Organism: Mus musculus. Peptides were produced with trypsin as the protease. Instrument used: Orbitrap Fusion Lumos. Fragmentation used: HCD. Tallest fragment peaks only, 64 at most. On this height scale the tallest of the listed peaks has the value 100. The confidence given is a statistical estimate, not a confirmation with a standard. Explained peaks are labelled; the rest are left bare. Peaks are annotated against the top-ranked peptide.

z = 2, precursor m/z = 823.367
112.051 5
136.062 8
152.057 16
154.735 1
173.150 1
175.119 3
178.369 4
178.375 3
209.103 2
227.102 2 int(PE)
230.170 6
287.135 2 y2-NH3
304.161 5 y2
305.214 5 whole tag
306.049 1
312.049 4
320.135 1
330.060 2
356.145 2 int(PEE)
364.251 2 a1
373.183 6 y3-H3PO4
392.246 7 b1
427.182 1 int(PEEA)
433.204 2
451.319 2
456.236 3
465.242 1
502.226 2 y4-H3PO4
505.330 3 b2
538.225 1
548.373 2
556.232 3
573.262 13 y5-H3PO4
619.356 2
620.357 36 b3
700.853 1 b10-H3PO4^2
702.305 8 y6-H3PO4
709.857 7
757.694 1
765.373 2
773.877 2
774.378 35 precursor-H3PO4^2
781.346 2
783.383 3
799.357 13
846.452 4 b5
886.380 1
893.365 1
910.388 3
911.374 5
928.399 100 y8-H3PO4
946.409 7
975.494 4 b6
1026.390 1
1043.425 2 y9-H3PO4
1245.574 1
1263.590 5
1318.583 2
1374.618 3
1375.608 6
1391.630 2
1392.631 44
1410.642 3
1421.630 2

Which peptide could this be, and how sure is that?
{"(+304.21)-SIDPEEAES(+79.97)RE": "99%"}

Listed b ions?
b1, b2, b3, b5 and b6.

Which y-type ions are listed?
y2.

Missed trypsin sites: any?
Missed after R10; count 1.